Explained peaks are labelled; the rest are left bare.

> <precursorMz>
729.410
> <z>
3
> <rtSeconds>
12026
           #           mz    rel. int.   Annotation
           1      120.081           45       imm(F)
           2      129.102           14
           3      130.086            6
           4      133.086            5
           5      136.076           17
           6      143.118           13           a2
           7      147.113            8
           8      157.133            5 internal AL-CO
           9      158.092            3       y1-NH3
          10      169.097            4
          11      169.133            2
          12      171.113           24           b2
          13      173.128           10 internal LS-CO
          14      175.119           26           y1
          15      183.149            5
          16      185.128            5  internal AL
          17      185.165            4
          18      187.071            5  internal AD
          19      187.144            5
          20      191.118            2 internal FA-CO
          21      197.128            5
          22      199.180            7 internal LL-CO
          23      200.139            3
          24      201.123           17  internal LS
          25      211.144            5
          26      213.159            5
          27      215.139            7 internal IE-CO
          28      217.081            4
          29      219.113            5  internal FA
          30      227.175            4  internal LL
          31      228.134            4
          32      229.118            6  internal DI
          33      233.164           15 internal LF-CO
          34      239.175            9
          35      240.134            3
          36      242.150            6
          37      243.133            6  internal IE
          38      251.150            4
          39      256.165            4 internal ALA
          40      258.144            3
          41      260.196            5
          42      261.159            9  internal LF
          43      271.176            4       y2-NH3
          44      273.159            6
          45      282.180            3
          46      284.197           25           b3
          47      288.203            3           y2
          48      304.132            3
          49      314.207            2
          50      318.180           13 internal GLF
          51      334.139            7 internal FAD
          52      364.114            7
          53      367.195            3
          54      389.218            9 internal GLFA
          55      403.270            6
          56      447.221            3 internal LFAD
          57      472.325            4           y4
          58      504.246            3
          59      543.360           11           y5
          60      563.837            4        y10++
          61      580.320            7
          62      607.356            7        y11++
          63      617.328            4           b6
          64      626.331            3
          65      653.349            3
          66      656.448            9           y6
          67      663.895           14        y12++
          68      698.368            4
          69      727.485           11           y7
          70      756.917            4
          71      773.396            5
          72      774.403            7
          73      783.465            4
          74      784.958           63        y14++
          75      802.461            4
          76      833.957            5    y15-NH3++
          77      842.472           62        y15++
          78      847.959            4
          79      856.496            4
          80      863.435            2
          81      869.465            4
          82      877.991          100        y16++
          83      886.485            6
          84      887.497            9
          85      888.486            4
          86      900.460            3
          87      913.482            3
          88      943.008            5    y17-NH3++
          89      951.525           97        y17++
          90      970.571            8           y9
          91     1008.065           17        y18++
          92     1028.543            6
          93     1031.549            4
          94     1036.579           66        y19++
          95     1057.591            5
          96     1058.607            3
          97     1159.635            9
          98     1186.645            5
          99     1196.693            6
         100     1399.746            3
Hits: {"IGLFADIELSRNEALAALLR at M+1": 0.90}
PTMs: none
Molecular formula: C98H165N27O29
Order not fixed by the main ion series: I7-E8, N12-E13, A17-L18

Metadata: Sample origin: Homo sapiens. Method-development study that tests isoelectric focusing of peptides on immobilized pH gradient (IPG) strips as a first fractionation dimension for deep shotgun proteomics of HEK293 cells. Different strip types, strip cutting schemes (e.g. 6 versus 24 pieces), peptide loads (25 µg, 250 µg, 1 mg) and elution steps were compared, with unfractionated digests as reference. Experimental condition: run type: fraction series; strain: HEK293; material: cells; dose: 250 µg peptide; fraction: 03. Proteins were subjected to digestion with trypsin. The experiment used HCD for fragmentation.